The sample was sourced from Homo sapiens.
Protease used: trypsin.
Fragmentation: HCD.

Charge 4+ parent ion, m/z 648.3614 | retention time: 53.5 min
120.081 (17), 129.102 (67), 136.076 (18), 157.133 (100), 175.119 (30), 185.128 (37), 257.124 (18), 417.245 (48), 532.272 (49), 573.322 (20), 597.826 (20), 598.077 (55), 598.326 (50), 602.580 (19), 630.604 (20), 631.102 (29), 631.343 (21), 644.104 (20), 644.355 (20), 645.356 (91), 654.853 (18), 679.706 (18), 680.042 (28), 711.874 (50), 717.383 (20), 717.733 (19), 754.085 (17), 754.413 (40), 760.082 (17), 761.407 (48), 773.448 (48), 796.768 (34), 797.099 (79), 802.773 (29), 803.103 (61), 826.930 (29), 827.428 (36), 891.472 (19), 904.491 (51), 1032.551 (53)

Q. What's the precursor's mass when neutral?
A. Neutral mass: 2589.416 Da; formula: (m/z − 1.00728) × 4.

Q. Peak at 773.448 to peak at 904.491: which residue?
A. The residue matching the gap of 131.043 is methionine (M), residue mass 131.040.

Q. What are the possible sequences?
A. ALQQLKQKMVNYIQMKLDLER
Confidence in the match: 99%
Runners-up: -

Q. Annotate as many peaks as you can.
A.
* 157.133 = a2
* 645.356 = y5
* 803.103 = y19^3+ 13C
* 1032.551 = y8
* 904.491 = y7
* 711.874 = y11^2+
* 532.272 = y4
* 417.245 = y3
* 773.448 = y6
* 761.407 = y12^2+
* 185.128 = b2
* 827.428 = y13^2+ 13C
* 175.119 = y1
* 826.930 = y13^2+
* 802.773 = y19^3+
* 680.042 = y16^3+ 13C
* 644.104 = precursor-NH3^4+
* 630.604 = y20^4+
* 573.322 = y9^2+
* 644.355 = precursor-NH3^4+ 13C
* 136.076 = immonium Y
* 654.853 = y10^2+
* 679.706 = y16^3+
* 257.124 = int. QQ
* 760.082 = y18^3+